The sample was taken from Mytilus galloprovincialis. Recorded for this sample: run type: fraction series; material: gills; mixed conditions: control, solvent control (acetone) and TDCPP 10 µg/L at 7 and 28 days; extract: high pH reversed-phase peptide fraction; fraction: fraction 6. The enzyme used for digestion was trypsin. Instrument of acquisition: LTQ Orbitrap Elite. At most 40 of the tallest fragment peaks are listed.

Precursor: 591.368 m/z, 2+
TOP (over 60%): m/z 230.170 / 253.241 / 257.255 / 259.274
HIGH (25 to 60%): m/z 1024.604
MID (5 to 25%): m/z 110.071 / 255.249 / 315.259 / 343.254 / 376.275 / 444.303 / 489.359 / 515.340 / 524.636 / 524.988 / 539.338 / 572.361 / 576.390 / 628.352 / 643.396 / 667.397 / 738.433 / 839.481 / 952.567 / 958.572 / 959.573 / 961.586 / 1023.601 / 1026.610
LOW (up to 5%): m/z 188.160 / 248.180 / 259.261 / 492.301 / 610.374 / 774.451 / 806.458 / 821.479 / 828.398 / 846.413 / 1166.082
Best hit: (tmt)-ITAGYAK(tmt) [moderate]; alternatively (tmt)-ITAGAYK(tmt) [very weak]
These differ by one swap of neighbours.
Measured neutral mass: 1180.721 Da
Assignments (best match): 230.170 -> tag ion, 315.259 -> a1, 343.254 -> b1, 376.275 -> y1, 444.303 -> b2, 515.340 -> b3, 572.361 -> b4, 610.374 -> y3, 667.397 -> y4, 738.433 -> y5, 806.458 -> b6, 821.479 -> y6-H2O, 839.481 -> y6